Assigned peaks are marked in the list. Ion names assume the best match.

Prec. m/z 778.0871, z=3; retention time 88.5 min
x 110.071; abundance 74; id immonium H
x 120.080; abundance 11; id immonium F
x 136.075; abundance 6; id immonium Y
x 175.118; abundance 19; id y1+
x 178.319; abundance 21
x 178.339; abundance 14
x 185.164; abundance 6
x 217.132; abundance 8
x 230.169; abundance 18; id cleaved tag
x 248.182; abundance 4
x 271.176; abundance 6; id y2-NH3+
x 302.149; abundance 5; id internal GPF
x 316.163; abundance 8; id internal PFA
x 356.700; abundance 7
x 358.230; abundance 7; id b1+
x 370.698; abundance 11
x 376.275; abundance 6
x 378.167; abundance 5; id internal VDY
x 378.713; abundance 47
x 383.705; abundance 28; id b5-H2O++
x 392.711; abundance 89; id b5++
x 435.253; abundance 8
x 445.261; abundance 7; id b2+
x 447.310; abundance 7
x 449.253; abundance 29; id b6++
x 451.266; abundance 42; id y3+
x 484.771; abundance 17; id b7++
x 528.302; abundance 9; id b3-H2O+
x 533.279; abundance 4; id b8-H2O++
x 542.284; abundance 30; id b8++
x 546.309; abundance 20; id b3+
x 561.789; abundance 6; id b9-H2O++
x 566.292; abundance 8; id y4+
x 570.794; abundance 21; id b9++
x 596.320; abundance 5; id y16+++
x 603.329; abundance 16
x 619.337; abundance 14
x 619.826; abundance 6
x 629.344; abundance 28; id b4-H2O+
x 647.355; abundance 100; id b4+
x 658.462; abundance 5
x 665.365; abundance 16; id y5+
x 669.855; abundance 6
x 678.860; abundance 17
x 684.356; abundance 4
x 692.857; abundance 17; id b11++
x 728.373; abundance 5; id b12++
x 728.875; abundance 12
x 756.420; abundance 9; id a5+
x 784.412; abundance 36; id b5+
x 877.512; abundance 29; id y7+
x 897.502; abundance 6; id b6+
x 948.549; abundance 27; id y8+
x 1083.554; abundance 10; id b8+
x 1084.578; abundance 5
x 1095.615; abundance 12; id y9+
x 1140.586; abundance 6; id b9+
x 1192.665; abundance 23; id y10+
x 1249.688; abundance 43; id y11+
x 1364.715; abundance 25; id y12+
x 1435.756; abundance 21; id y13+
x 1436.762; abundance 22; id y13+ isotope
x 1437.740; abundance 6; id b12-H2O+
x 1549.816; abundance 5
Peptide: [TMT6plex]-QSTTHLADGPFAVLVDYIR (0.99)
PTMs: a TMT 6/10/11-plex tag on the N-terminus; Molecular formula: C103[13C]4H167N26[15N]O31; Theoretical neutral mass: 2331.2426 Da; Intensity explained: 80%; Cleavages seen: 16 of 18; Stretches of unproven order: V13-L14, Y17-I18

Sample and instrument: Biological source: Homo sapiens. Experimental condition: material: cultured cells. Enzyme: trypsin. The measurements used Orbitrap Fusion Lumos as the mass spectrometer and HCD for fragmentation.